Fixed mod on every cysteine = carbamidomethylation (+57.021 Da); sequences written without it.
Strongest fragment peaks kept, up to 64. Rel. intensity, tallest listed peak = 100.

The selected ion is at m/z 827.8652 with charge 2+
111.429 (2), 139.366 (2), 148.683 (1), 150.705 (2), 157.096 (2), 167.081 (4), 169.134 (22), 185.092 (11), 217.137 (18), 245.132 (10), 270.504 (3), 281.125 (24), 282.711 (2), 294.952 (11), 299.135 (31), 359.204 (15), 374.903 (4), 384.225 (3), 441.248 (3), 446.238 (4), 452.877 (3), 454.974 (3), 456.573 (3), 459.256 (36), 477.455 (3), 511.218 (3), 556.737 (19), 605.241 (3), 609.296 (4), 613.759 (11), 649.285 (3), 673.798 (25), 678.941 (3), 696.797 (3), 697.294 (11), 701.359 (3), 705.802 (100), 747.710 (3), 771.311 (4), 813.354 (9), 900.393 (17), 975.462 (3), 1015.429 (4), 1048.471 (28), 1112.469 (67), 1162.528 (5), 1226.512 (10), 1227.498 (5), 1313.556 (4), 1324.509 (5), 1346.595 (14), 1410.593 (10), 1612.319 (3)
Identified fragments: 359.204 y3, 446.238 y4, 609.296 y5, 813.354 y7, 900.393 y8, 1015.429 y9, 1112.469 y10, 556.737 y10^2, 1226.512 y11, 613.759 y11^2, 1313.556 y12, 1410.593 y13, 705.802 y13^2, 771.311 y14^2, 245.132 b2, 1048.471 y10-64, 605.241 y11-17^2, 1346.595 y13-64, 673.798 y13-64^2, 696.797 y13-18^2, 697.294 y13-17^2, 217.137 a2, 157.096 internal PS-28, 167.081 internal PS-18, 185.092 internal PS, 281.125 internal PSN-18, 299.135 internal PSN, 511.218 internal PSNPD
Peptide candidates:
1) LMPSNPDSGM[Oxidation]YSPSR (99%)
Modifications: oxidation on M10; Order taken from the database: G9-M10, P13-R15

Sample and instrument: This one is from Homo sapiens. Tandem mass spectra were obtained by HCD.